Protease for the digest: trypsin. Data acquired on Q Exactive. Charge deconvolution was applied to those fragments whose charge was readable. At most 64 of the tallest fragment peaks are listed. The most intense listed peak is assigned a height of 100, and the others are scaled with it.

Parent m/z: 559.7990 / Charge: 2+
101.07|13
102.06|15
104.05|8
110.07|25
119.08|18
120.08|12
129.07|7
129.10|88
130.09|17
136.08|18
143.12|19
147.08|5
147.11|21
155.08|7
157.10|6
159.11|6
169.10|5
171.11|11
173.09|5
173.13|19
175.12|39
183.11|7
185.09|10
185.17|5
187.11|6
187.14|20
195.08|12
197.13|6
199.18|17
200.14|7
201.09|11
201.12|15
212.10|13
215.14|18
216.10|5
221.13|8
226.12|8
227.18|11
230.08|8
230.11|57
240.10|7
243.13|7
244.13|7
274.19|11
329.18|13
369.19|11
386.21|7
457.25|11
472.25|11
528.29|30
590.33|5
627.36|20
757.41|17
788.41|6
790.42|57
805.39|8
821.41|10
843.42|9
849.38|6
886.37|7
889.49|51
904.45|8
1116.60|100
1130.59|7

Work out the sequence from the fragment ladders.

Precursor m/z 559.7990, charge 2+, neutral mass 1117.583 Da.

y ladder from the C-terminus, baseline water + proton = 19.018:
y1 175.12: +156.10 = R
y3 386.21: +211.09 = perhaps N + P (order unknown)
y4 457.25: +71.04 = A
y5 528.29: +71.04 = A
y6 627.36: +99.07 = V
y7 790.42: +163.06 = Y
y8 889.49: +99.07 = V
Going from the last y ion to the whole peptide (MH+): 229.10 = perhaps Q + T (order unknown)

b series, read from the N-terminus, beginning at a proton (1.007):
b2 230.11: +229.10 = perhaps Q + T (order unknown)
b3 329.18: +99.07 = V

These steps get as far as {229.10}VYVAA{211.09}R, leaving the gaps open.

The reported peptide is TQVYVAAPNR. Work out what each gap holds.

TQ weighs 229.106, for the gap of 229.10.
PN weighs 211.096, for the gap of 211.09.
Peptide mass: 1117.588 Da (calculated).

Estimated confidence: high, 99%
Ion assignments: 101.07 = imm(Q) | 136.08 = imm(Y) | 175.12 = y1+ | 212.10 = b2-H2O+ | 230.11 = b2+ | 329.18 = b3+ | 369.19 = y3-NH3+ | 386.21 = y3+ | 457.25 = y4+ | 528.29 = y5+ | 627.36 = y6+ | 790.42 = y7+ | 889.49 = y8+